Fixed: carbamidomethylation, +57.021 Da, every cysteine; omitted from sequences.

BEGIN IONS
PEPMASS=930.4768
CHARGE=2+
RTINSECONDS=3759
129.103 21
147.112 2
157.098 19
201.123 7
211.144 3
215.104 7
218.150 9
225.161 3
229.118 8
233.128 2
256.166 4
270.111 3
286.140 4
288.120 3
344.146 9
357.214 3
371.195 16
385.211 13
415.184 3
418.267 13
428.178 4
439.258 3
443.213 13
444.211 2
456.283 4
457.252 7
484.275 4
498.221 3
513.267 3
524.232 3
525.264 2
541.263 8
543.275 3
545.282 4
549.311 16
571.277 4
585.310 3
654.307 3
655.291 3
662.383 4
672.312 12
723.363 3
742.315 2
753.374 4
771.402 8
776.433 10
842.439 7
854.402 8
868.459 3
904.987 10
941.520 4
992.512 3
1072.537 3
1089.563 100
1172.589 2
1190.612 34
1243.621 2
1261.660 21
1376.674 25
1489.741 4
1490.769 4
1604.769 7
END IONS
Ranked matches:
1. GVVDLDATPTDNIMSIAK - 99%
Mods: none
Monoisotopic mass: 1858.9346 Da
Explained intensity: 78%
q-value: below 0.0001
From protein: Fructose-1,6-bisphosphatase (glpX, Q57CM3)
Location: 143-160
Organism: Brucella abortus
Order not shown by the fragments: G1-V2, T10-D11, S15-I16
Peak assignments:
147.112	y1
218.150	y2
418.267	y4
549.311	y5
662.383	y6
776.433	y7
992.512	y9
1089.563	y10
545.282	y10^2
1190.612	y11
1261.660	y12
1376.674	y13
1489.741	y14
1604.769	y15
157.098	b2
256.166	b3
371.195	b4
484.275	b5
771.402	b8
201.123	y2-17
1072.537	y10-17
1172.589	y11-18
1243.621	y12-18
753.374	b8-18
129.103	a2
456.283	a5
215.104	VD internal
229.118	DL internal
270.111	DAT-18 internal
288.120	DAT internal
344.146	DLD internal
415.184	DLDA internal
428.178	PTDN internal
443.213	VDLD internal
444.211	TDNI internal
541.263	PTDNI internal

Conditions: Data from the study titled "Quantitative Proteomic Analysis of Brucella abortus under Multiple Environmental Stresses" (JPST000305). Species of origin: Brucella abortus. The sample: strain: 104-M; material: cells. The enzyme used for digestion was trypsin. Analysis was carried out on Q Exactive.